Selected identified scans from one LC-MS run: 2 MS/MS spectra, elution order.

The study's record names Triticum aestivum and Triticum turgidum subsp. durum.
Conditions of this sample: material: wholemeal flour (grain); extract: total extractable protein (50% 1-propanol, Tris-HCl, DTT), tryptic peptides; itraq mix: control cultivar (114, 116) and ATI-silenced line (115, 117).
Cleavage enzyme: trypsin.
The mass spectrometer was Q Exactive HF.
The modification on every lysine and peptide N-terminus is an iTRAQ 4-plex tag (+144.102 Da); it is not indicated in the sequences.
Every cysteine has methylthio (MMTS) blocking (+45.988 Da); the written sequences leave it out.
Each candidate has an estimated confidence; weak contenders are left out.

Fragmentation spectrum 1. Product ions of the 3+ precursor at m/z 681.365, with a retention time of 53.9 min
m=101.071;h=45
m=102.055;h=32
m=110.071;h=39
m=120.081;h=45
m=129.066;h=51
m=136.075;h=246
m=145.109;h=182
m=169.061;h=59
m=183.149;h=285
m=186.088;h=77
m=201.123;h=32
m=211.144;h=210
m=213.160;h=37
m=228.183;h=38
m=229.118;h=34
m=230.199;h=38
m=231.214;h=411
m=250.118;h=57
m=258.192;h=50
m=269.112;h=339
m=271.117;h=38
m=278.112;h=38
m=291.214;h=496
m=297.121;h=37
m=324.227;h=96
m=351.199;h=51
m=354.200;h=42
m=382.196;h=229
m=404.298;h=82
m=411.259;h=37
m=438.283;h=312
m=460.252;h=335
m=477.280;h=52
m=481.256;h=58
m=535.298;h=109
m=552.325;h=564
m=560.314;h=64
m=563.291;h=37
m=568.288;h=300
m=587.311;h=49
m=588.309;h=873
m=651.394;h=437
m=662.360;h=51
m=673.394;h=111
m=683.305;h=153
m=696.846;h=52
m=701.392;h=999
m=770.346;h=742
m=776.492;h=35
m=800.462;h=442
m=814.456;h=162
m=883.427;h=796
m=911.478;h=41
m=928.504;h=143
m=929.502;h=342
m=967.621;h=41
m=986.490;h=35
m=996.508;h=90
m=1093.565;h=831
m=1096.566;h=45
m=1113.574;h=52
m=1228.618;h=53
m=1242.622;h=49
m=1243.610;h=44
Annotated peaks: y1 +K 291.21 | y2 +F 438.28 | y3 +N 552.33 | y4 +V 651.39 | y5 +Y 814.46 | y6 +N 928.50 | y8 +GQ 1113.57 | y9 +E 1242.62 | b1 +L 258.19 | b3 +SN[Deamidated] 460.25 | b4 +Q 588.31 | b5 +L 701.39 | b6 +V 800.46 | b7 +E 929.50 | b10 +GQN 1228.62 | y3-NH3 535.30 | b9-H2O 1096.57 | a1 230.20 | a4 560.31 | a5 673.39 | internal GQ 186.09 | internal VE-CO 201.12 | internal LV 213.16 | internal VE 229.12 | internal NY-CO 250.12 | internal NY 278.11 | imm. Q 101.07 | imm. E 102.06 | imm. F 120.08 | imm. Y 136.08 | intact tag 145.11
What it could be:
#1 LSN[Deamidated]QLVEGQNYVNFK (confident)
Order not fixed by the main ion series: S2-N3, G8-Q9

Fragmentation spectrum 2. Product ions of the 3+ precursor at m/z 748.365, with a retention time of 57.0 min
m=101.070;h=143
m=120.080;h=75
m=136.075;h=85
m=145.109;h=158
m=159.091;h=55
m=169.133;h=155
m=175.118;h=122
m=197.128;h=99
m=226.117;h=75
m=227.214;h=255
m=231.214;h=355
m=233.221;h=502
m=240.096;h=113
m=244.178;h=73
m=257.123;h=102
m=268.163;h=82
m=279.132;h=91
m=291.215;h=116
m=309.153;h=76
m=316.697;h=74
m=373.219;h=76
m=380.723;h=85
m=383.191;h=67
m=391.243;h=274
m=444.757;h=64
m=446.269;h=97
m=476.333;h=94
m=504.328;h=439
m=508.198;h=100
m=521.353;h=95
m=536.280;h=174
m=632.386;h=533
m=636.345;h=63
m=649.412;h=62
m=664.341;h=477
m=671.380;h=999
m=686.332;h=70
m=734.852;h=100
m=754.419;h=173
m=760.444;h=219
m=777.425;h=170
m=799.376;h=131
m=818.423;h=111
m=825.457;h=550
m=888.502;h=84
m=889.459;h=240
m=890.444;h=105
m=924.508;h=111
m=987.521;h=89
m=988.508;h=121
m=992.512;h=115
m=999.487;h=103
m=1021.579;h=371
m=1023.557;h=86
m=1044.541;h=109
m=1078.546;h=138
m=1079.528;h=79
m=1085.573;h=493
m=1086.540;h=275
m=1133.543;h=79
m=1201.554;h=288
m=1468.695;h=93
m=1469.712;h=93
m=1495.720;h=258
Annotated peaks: y1 +R 175.12 | y4 +SLA 446.27 | y6 +PQ 671.38 | y7 +M[Oxidation] 818.42 | y8 +A 889.46 | b1 +V 244.18 | b2 +F 391.24 | b3 +L 504.33 | b4 +Q 632.39 | b5 +Q 760.44 | b6 +Q 888.50 | y7-CH4SO 754.42 | y8-CH4SO 825.46 | a3 476.33 | imm. Q 101.07 | imm. F 120.08 | intact tag 145.11
What it could be:
#1 VFLQQQCSPMAM[Oxidation]PQSLAR as its M+2 isotope (confident)
Order not fixed by the main ion series: C7-M10, P13-Q14, S15-A17